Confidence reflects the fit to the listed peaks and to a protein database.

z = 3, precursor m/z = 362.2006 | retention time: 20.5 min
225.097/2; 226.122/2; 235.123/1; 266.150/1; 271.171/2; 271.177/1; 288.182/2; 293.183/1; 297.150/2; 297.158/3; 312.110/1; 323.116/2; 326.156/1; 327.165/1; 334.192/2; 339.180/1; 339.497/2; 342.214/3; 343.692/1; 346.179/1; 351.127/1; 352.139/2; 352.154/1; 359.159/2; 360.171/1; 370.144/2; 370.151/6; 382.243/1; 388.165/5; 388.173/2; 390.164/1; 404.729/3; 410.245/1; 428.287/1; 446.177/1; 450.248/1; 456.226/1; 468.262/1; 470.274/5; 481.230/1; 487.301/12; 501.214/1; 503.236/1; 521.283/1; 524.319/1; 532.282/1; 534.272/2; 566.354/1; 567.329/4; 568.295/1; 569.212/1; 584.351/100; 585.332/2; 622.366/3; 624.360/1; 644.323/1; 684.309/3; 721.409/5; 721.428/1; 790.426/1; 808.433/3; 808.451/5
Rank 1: IYSHPQALR (0.99)
Modifications: none
Chemical formula: C49H77N15O13
Calculated monoisotopic mass: 1083.5825 Da
Bond coverage: 4 of 8
Order not fixed by the main ion series: I1-Y2, Q6-R9
Interpreted peaks:
226.122 PQ internal
271.177 y2-NH3
297.158 PQA internal
342.214 y3-NH3
346.179 b3-H2O
370.151 YSH-H2O internal
388.165 YSH internal
404.729 y7²⁺
410.245 PQAL internal
470.274 y4-NH3
487.301 y4
567.329 y5-NH3
584.351 y5
721.409 y6
790.426 y7-H2O
808.451 y7

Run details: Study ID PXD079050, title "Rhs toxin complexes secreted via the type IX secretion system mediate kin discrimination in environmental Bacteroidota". The sample was taken from Chryseobacterium nematophagum. The proteins were cleaved with trypsin. Spectra from timsTOF HT.